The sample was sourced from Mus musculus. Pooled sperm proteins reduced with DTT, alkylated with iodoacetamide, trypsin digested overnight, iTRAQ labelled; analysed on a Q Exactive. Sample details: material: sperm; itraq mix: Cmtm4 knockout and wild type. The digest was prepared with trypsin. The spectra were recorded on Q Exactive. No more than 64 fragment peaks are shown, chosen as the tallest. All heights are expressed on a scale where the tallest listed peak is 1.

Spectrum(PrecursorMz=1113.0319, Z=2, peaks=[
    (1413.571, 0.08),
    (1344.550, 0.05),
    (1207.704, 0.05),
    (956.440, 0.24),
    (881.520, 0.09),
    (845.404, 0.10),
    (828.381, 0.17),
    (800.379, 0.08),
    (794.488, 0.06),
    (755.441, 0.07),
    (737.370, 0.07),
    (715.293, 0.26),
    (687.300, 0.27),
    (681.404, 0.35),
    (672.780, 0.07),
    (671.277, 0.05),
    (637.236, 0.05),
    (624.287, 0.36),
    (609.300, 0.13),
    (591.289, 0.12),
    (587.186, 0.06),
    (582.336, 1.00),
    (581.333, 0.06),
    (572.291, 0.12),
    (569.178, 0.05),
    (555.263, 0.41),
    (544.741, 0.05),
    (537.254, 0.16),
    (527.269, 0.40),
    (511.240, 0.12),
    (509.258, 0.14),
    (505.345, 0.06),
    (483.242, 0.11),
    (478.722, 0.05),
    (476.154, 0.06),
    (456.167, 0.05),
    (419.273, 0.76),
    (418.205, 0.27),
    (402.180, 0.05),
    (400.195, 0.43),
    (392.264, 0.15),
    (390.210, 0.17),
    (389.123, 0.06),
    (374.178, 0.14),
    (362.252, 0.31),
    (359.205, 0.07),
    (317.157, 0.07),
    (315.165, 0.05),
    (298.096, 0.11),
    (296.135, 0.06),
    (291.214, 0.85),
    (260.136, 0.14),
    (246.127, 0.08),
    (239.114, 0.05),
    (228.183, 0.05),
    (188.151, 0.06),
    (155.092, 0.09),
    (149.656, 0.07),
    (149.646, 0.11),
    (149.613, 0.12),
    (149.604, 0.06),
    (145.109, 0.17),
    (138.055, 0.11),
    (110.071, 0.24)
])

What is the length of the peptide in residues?
Residue count: 17.

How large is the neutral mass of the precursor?
It is 2224.049 Da, since (m/z − 1.00728) × 2 gives that value.

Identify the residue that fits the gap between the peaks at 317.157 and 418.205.
Taking the difference yields 101.048, in agreement with threonine (T), residue mass 101.048.

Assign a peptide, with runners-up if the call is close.
#1 (itraq4)-DGTHC(cam)LQC(cam)NNSLVYGAK(itraq4) 99%

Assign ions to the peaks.
291.214 (y1), 362.252 (y2), 419.273 (y3), 582.336 (y4), 681.404 (y5), 794.488 (y6), 881.520 (y7), 260.136 (b1), 317.157 (b2), 418.205 (b3), 555.263 (b4), 715.293 (b5), 828.381 (b6), 956.440 (b7), 1344.550 (b10), 672.780 (b10^2), 400.195 (b3-18), 537.254 (b4-18), 1413.571 (b11-18), 390.210 (a3), 527.269 (a4), 687.300 (a5), 800.379 (a6), 239.114 (int TH), 296.135 (int GTH), 298.096 (int HC(cam)), 315.165 (int NSL), 389.123 (int C(cam)NN), 402.180 (int C(cam)LQ), 456.167 (int GTHC(cam)), 476.154 (int C(cam)NNS), 110.071 (Imm-H), 145.109 (whole tag)

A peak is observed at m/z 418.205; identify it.
The signal at m/z 418.205 is annotated b3: the first 3 residues (DGT), charge 1+.

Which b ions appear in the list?
b1, b2, b3, b4, b5, b6, b7 and b10.